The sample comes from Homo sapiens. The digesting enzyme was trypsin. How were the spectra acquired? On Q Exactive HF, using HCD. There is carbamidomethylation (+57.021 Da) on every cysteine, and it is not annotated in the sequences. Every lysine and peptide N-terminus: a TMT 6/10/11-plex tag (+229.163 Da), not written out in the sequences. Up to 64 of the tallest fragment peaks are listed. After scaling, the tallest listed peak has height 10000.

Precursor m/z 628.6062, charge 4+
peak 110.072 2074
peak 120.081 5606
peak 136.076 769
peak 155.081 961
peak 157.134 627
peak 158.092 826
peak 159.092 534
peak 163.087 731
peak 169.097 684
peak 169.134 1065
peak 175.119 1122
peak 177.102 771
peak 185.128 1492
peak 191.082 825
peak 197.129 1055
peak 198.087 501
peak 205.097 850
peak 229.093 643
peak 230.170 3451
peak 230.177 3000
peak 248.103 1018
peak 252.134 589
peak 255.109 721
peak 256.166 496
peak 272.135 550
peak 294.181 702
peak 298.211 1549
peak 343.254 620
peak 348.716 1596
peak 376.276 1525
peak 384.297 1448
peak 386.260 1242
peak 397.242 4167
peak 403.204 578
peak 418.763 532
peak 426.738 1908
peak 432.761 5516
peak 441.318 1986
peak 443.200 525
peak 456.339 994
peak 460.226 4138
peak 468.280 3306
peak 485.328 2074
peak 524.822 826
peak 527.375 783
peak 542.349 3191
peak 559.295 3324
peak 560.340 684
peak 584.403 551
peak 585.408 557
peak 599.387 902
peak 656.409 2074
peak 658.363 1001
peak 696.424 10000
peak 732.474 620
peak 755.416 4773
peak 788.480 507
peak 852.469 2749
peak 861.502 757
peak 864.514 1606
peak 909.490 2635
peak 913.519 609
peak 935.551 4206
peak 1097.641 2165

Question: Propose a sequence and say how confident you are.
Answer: GVVGPGPAAIAALGGGGAGPPVVGGGGGR, 0.99

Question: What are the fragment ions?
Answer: 696.424 b6; 755.416 y9; 935.551 b9; 460.226 y6; 230.170 tag ion; 559.295 y7; 542.349 b4; 852.469 y10; 909.490 y11; 485.328 b3; 426.738 y10(2+); 864.514 b8; 185.128 int(AI); 386.260 b2; 175.119 y1; 169.134 int(PV-CO); 197.129 int(PV); 658.363 y8; 155.081 int(GP); 158.092 y1-NH3; 294.181 int(PPV); 169.097 int(PA); 229.093 int(GGGG); 157.134 int(AI-CO); 252.134 int(PGP); 403.204 y5; 272.135 y3-NH3; 443.200 y6-NH3; 256.166 int(VVG)

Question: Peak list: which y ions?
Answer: y1, y5, y6, y7, y8, y9, y10 and y11.

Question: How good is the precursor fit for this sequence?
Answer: m/z calculated: 628.6053. Resulting error: +1.5 ppm.

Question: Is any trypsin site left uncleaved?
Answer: Zero missed sites.

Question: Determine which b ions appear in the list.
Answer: b2, b3, b4, b6, b8 and b9.